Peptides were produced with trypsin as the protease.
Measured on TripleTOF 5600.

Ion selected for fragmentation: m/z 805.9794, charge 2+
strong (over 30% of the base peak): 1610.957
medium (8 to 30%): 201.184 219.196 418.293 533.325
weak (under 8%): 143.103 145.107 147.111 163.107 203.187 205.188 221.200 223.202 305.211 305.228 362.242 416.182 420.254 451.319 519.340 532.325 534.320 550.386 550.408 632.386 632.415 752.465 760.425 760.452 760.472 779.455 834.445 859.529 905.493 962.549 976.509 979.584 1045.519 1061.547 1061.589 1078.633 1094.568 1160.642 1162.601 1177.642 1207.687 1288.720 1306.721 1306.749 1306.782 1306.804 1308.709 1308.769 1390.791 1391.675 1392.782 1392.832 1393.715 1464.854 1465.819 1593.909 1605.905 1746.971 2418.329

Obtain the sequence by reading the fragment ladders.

The precursor is at m/z 805.9794, its charge is 2+, and its neutral mass is 1609.944 Da.

y series from the C-terminal end, starting value H2O + H+ (19.018):
y1 451.319: +432.301 = K(+304.21)
y2 550.386: +99.067 = V
y ion 979.584: +429.198 = an unresolved gap
y ion 1078.633: +99.049 = V
The whole peptide (MH+) lies 532.32 above the last y ion, matching a mass that would fit D + L/I, or E + V, or M + P, after taking off the terminal +304.21

b series | from N-terminus | start H+ (1.007):
b1 418.293: +417.286 = L/I with the terminal +304.21
b2 533.325: +115.032 = tentatively D
b3 632.386: +99.061 = V
b4 760.452: +128.066 = Q
b5 859.529: +99.077 = V
b7 1061.589: +202.060 = a mass that would fit A + M, or D + S
b8 1160.642: +99.053 = V
From the end of the b ladder to the whole peptide (MH+, less water): 432.30 = K(+304.21)

Sequence with mass gaps: [+304.2054]-L<115.032>VQV<202.060>VK[+304.2054]. Leu and Ile weigh the same, so both are written L.

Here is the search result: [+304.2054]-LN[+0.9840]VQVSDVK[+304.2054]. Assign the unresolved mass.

115.032 = N[+0.9840] (calculated 115.027)
202.060 = SD (calculated 202.059)
Peptide mass: 1609.950 Da (calculated).

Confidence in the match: 99%
Fragment matches: 305.211 is intact tag | 418.293 is b1 | 451.319 is y1 | 533.325 is b2 | 550.386 is y2 | 632.386 is b3 | 760.452 is b4 | 859.529 is b5 | 962.549 is y6-NH3 | 979.584 is y6 | 1061.589 is b7 | 1078.633 is y7 | 1160.642 is b8 | 1610.957 is precursor